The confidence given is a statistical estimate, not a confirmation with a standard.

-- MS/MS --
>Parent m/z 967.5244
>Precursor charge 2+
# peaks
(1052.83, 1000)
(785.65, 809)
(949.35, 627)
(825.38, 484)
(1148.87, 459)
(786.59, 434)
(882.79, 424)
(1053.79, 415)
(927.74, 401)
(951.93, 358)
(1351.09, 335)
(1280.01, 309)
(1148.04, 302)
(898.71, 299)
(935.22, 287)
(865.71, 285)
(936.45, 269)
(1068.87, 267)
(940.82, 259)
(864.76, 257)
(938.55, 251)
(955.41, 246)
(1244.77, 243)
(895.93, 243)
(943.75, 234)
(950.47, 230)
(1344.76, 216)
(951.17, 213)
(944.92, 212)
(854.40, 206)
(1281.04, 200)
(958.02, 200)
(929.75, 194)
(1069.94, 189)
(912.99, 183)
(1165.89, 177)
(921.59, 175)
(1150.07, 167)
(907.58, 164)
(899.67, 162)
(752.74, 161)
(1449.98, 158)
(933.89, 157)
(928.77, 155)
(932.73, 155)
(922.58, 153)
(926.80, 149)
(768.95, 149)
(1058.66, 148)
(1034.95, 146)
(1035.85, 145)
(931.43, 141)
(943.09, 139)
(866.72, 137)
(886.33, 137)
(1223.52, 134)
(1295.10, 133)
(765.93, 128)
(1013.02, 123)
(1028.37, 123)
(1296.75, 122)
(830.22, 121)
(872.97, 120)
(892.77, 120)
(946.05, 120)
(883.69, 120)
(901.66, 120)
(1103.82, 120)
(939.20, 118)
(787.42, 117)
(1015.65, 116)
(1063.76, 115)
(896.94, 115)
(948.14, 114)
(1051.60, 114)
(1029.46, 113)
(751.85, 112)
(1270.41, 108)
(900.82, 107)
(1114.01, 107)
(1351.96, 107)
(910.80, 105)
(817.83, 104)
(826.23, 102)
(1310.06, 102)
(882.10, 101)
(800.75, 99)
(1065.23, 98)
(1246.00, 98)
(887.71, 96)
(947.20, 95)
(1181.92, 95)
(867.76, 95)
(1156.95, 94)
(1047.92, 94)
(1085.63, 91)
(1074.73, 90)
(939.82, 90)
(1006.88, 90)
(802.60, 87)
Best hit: AQTLAVANIPFYLLDER
How sure: 99%
Alternatives: n/a
Chemical formula: C89H140N22O26
Monoisotopic mass: 1933.0309 Da
Explained intensity: 18%
Backbone bonds with an ion: 5 of 16
Measured neutral mass: 1933.034 Da
Peak assignments: 1052.83 -> y8; 882.79 -> b9; 1053.79 -> y8+i; 1351.09 -> y11; 1280.01 -> y10; 864.76 -> b9-H2O; 1281.04 -> y10+i; 1165.89 -> y9; 1449.98 -> y12; 883.69 -> b9+i; 1351.96 -> y11+i

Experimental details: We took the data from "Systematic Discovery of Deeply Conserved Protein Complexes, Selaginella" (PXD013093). The sample comes from Selaginella moellendorffii. Proteins were digested with trypsin. Spectra from Orbitrap Fusion Lumos. MS2 resolution: low (0.5 m/z tolerance).